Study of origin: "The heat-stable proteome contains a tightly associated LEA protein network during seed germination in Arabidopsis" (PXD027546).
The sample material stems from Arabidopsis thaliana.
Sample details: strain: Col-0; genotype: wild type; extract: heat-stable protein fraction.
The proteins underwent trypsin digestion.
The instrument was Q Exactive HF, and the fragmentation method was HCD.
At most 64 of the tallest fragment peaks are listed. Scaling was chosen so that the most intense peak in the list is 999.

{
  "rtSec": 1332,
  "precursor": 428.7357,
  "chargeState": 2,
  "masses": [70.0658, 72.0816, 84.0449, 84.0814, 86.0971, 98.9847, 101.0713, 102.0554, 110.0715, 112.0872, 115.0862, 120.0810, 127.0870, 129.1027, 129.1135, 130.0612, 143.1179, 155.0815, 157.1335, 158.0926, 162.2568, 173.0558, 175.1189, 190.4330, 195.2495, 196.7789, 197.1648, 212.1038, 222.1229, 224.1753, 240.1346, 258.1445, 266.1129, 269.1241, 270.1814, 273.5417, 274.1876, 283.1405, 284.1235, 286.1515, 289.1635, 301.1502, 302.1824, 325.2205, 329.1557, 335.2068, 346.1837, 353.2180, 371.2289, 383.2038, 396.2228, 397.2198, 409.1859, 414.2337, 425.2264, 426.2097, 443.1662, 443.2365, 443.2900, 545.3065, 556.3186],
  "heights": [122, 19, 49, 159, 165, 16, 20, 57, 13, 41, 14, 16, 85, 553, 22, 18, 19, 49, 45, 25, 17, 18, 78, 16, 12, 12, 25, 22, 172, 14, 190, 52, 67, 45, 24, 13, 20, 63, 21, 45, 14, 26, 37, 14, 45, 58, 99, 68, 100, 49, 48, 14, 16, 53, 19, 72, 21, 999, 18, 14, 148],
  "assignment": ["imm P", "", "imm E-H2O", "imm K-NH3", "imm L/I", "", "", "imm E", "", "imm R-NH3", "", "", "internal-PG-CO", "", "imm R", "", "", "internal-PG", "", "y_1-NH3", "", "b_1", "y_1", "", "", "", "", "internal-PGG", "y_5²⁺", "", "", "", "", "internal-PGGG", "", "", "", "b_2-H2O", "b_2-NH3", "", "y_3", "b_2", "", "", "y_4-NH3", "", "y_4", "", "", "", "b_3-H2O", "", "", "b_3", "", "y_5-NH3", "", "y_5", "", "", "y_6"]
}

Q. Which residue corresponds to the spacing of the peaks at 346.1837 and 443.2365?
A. The residue mass of proline (P) is 97.0528, which matches the gap of 97.0528.

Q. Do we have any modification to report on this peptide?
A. Yes, list carbamylation on the N-terminus.

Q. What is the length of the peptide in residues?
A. 8 residues in total.

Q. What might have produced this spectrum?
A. (carb)-EKLPGGGR
ID confidence: good
Competing matches: nothing close

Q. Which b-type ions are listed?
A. b1, b2 and b3.

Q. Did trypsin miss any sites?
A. 1, after K2.

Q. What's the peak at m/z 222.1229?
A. m/z 222.1229, ion y_5²⁺, the last 5 residues (PGGGR), charge 2+.

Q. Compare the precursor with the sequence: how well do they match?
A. Error +0.7 ppm vs. calculated m/z 428.7354.